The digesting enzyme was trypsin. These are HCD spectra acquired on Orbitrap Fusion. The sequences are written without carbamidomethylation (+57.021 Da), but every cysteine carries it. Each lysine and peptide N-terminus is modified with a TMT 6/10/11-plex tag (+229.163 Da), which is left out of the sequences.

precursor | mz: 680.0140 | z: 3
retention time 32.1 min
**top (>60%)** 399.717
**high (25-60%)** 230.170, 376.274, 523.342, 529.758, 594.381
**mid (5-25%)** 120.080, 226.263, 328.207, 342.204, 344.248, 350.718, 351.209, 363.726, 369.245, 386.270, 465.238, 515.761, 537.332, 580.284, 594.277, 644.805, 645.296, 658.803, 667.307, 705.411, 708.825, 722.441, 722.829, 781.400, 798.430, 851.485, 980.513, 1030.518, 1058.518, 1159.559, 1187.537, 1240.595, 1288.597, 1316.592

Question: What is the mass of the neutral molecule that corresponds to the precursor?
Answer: 2037.020 Da, from (m/z − 1.00728) × 3.

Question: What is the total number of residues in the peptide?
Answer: 13 residues.

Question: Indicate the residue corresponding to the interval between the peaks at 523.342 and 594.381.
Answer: The gap comes to 71.039. The residue that fits is alanine (A), residue mass 71.037.

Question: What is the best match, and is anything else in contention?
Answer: RPAEDMEEEQAFK
Match confidence: secure

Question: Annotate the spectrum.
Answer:
- 120.080: imm. F
- 230.170: whole tag
- 342.204: b4++
- 376.274: y1
- 386.270: b1
- 399.717: b5++
- 465.238: b6++
- 523.342: y2
- 529.758: b7++
- 537.332: b3-NH3
- 594.277: b8++
- 594.381: y3
- 658.803: b9++
- 705.411: y4-NH3
- 722.441: y4
- 722.829: b10++
- 781.400: b5-NH3
- 798.430: b5
- 851.485: y5
- 980.513: y6
- 1030.518: a7
- 1058.518: b7
- 1159.559: a8
- 1187.537: b8
- 1240.595: y8
- 1288.597: a9
- 1316.592: b9

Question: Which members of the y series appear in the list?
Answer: y1, y2, y3, y4, y5, y6 and y8.

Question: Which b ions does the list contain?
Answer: b1, b4, b5, b6, b7, b8, b9 and b10.

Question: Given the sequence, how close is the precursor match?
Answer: Calculation gives m/z 680.0154, hence an error of -2.0 ppm.